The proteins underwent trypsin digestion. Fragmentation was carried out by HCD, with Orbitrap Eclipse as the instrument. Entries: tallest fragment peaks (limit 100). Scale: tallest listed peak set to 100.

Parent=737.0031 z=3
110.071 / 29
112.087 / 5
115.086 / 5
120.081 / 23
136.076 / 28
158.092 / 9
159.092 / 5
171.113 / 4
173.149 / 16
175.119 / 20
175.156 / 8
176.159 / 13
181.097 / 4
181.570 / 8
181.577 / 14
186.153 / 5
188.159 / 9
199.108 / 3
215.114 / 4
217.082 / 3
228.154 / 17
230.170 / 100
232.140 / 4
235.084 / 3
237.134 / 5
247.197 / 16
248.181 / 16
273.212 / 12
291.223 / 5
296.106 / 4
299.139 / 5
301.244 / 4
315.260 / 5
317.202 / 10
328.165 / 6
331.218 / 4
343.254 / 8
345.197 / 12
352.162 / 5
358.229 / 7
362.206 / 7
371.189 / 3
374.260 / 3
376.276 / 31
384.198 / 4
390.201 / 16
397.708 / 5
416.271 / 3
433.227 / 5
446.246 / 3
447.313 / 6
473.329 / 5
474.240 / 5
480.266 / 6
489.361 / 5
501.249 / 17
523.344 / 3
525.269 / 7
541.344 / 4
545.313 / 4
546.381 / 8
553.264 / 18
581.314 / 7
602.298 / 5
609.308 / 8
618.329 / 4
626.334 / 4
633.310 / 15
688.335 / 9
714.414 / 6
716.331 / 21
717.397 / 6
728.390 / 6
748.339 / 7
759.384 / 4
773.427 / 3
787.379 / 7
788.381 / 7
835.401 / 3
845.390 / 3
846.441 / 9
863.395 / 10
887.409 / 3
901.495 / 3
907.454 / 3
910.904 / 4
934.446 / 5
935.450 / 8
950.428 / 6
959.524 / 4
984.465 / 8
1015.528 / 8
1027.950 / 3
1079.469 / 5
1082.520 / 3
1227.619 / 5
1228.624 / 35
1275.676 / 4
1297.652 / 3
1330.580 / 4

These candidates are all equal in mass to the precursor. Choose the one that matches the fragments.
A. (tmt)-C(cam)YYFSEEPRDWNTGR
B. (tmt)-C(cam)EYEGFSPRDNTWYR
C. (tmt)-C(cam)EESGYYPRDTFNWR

(tmt)-C(cam)YYFSEEPRDWNTGR, listed as A. Looking at matched b and y ions, we get 11 for A, 2 for B and 2 for C.

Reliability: high, 99%
Peak assignments: 112.09 imm R-NH3 | 120.08 imm F | 136.08 imm Y | 158.09 y1-NH3 | 159.09 imm W | 175.12 y1 | 215.11 y2-NH3 | 230.17 intact tag | 232.14 y2 | 362.21 a1 | 390.20 b1 | 501.25 y8²⁺ | 525.27 a2 | 553.26 b2 | 633.31 y5 | 688.34 a3 | 716.33 b3 | 748.34 y6 | 835.40 a4 | 845.39 b4-H2O | 863.40 b4 | 887.41 y7-NH3 | 950.43 b5 | 984.47 y8-NH3 | 1079.47 b6